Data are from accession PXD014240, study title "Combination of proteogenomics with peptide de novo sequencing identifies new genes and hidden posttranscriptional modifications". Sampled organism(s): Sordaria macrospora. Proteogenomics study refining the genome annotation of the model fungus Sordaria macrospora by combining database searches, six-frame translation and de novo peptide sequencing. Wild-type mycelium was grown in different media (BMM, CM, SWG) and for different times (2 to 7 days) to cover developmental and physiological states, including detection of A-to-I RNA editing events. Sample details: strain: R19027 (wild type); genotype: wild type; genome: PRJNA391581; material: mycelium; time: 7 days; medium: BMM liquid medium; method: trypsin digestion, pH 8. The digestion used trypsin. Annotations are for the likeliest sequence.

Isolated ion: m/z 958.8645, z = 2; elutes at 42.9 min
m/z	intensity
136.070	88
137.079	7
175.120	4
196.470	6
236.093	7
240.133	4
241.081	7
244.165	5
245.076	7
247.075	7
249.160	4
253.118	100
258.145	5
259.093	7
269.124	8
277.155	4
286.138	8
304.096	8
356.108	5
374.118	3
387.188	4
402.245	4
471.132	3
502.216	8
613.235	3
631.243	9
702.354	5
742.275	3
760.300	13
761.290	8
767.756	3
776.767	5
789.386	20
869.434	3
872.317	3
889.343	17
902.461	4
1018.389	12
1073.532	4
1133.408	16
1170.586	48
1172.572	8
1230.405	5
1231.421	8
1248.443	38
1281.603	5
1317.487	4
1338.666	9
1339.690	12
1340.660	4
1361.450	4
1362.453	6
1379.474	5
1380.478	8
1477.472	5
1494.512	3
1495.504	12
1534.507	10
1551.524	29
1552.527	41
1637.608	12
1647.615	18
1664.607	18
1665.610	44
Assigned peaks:
y2 253.118
b2 258.145
b3 387.188
b4 502.216
b6 760.300
b7 889.343
b8 1018.389
b9 1133.408
b10 1248.443
b11 1379.474
b12 1494.512
b13 1551.524
b14 1664.607
b2-H2O 240.133
b7-NH3 872.317
b10-NH3 1231.421
b11-H2O 1361.450
b11-NH3 1362.453
b12-NH3 1477.472
b13-NH3 1534.507
b13-NH3++ 767.756
b14-NH3 1647.615
EE-H2O internal 241.081
ED internal 245.076
DM internal 247.075
LY-CO internal 249.160
EE internal 259.093
LY internal 277.155
DGL internal 286.138
MDG internal 304.096
EED-H2O internal 356.108
EED internal 374.118
b13 iso1 1552.527
Interpretation: KEEDEEEEDDMDGLYA 0.99
Mods: none; Calculated monoisotopic mass: 1915.7153 Da; Mass error: -0.5 ppm; Organism: Sordaria macrospora; Residues whose order the peaks leave open: K1-E2, Y15-A16